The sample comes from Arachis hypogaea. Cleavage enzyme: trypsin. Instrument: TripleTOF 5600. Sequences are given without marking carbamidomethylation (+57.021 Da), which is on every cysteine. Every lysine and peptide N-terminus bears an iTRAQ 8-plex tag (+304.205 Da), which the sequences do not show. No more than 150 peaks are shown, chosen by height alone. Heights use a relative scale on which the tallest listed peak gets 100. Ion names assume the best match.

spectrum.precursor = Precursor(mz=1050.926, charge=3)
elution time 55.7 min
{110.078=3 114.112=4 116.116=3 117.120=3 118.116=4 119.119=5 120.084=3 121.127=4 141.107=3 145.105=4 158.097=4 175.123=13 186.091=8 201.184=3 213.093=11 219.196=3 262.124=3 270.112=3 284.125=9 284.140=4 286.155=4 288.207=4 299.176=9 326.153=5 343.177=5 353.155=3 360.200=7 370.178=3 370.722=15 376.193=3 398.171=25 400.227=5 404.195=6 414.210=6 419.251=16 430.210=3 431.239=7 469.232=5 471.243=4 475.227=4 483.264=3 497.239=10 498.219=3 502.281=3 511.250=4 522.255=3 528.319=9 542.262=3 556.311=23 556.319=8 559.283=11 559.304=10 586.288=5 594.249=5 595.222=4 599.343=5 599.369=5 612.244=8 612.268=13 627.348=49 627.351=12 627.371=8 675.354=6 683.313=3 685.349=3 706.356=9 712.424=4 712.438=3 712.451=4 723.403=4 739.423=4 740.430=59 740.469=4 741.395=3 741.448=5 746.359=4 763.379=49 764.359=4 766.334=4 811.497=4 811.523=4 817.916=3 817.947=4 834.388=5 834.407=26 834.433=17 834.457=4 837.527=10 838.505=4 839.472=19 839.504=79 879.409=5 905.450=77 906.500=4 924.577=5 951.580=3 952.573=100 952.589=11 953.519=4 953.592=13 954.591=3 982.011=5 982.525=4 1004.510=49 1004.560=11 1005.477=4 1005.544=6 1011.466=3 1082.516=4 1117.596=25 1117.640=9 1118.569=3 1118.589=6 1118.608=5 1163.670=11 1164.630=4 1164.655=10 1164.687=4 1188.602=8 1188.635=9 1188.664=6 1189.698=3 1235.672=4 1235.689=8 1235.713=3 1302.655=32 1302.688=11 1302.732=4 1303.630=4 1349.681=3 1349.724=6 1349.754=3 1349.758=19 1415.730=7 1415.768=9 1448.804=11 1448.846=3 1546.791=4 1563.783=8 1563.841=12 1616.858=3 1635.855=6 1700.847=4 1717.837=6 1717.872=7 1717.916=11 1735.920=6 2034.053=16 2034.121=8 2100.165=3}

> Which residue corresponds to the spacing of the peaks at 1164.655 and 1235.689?
Measured gap 71.034 versus residue mass 71.037: a match to alanine (A).

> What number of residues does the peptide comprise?
A total of 29 residues.

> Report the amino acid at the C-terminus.
Arginine, i.e. R.

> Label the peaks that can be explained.
- 360.200: y3 +GQR
- 431.239: y4 +A
- 559.304: y6 +GA
- 706.356: y7 +F
- 763.379: y8 +G
- 834.433: y9 +A
- 905.450: y10 +A
- 1004.510: y11 +V
- 1117.596: y12 +L
- 1188.635: y13 +A
- 1302.688: y14 +N
- 1415.768: y15 +L
- 419.251: b1 +N
- 556.311: b2 +H
- 627.351: b3 +A
- 740.430: b4 +I
- 370.722: b4(2+)
- 839.504: b5 +V
- 952.589: b6 +L
- 1164.655: b8 +PD
- 1235.689: b9 +A
- 1349.758: b10 +N
- 1448.804: b11 +V
- 1563.841: b12 +D
- 817.947: b13(2+) +A
- 1735.920: b14 +T
- 982.011: b16(2+) +LN
- 2034.121: b17 +A
- 286.155: y2-NH3
- 343.177: y3-NH3
- 414.210: y4-NH3
- 542.262: y6-NH3
- 746.359: y8-NH3
- 723.403: b4-NH3
- 1546.791: b12-NH3
- 1616.858: b13-H2O
- 1717.916: b14-H2O
- 528.319: a2
- 599.343: a3
- 712.438: a4
- 284.125: internal PDA
- 114.112: tag reporter
- 116.116: tag reporter
- 117.120: tag reporter
- 118.116: tag reporter
- 119.119: tag reporter

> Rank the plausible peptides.
NHAIVLPDANVDATLNALVAAGFGAAGQR
Posterior probability: 99%
Alternative assignments: nothing close

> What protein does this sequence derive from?
methylmalonate-semialdehyde dehydrogenase (CoA acylating) (Ahy_B03g063331, A0A444ZX37), residues 291 to 319; number of other genes with the same peptide: 1.

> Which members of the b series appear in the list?
b1, b2, b3, b4, b5, b6, b8, b9, b10, b11, b12, b13, b14, b16 and b17.

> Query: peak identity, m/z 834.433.
m/z 834.433, ion y9, the last 9 residues (AGFGAAGQR), charge 1+.